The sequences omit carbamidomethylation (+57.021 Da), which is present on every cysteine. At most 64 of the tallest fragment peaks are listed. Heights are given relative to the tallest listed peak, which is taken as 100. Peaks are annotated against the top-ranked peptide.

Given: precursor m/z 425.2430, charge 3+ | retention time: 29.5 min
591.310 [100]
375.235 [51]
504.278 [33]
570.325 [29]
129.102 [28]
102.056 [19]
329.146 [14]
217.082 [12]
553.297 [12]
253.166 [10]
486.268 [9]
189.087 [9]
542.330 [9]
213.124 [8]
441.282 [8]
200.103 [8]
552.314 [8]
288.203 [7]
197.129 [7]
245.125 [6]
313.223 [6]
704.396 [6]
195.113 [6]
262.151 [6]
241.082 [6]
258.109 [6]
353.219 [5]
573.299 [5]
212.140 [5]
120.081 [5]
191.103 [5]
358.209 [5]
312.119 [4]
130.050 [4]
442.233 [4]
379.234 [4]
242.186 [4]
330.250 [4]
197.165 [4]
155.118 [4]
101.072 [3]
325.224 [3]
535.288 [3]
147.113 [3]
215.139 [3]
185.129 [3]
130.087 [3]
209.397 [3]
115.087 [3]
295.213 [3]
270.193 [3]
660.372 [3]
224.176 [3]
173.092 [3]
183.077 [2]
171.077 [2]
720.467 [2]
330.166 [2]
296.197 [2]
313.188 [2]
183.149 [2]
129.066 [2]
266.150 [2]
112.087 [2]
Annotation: 262.15: y2; 375.24: y3; 504.28: y4; 591.31: y5; 704.40: y6; 242.19: b2; 313.22: b3; 441.28: b4; 570.33: b5; 245.13: y2-NH3; 358.21: y3-NH3; 486.27: y4-H2O; 573.30: y5-H2O; 224.18: b2-H2O; 295.21: b3-H2O; 296.20: b3-NH3; 212.14: b4-H2O^2+; 552.31: b5-H2O; 553.30: b5-NH3; 542.33: a5; 185.13: int(LA); 189.09: int(SE-CO); 200.10: int(AQ); 217.08: int(SE); 258.11: int(QE); 270.19: int(LR); 313.19: int(LAQ); 329.15: int(AQE); 330.17: int(EIS); 442.23: int(LAQE); 101.07: Imm-Q; 102.06: Imm-E; 112.09: Imm-R-NH3
Putative IDs:
* KLAQEISELRS (99%)
Calculated mass: 1272.7038 Da
Precursor error: +2.7 ppm
Share of listed intensity explained: 73%
Cleavages seen: 8 of 10
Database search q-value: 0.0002
Order taken from the database: K1-L2, R10-S11

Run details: The analysed material came from Macrostomum lignano. The sample: strain: DV1; material: tail tissue; extract: deglycosylated. The digestion used Lys-N. Instrument: Q Exactive, HCD.